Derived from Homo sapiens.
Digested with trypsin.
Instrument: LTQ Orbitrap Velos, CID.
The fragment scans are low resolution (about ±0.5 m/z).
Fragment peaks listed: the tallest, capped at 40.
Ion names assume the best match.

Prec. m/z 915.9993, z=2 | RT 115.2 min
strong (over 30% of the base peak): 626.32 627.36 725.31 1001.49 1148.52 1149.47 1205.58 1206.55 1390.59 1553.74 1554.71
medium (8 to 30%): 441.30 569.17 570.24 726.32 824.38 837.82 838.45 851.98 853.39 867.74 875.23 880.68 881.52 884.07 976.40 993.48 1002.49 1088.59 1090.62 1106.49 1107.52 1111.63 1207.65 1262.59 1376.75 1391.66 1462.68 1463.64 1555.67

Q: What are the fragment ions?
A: 441.30 y3+, 569.17 y4+, 626.32 y5+, 725.31 y6+, 838.45 y7+, 1001.49 y8+, 1148.52 y9+, 1462.68 y12+, 824.38 y14++, 880.68 y15++, 570.24 b6+, 993.48 b9+, 1106.49 b10+, 1205.58 b11+, 1262.59 b12+, 1390.59 b13+, 1553.74 b14+, 976.40 b9-NH3+, 1088.59 b10-H2O+, 627.36 y5+ M+1, 726.32 y6+ M+1, 1002.49 y8+ M+1, 1107.52 b10+ M+1, 1206.55 b11+ M+1, 1391.66 b13+ M+1, 1463.64 y12+ M+1

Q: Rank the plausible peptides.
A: AIIASNIM[Oxidation]YIVGQYPR[Label:13C(6)]
How sure: high, 99%
Alternative assignments: nothing close

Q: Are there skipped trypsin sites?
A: Missed cleavages: none.

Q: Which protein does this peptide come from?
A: Exportin-1 (XPO1, O14980), residues 538 to 553.

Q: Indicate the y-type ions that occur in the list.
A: y3, y4, y5, y6, y7, y8, y9, y12, y14 and y15.

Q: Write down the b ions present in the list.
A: b6, b9, b10, b11, b12, b13 and b14.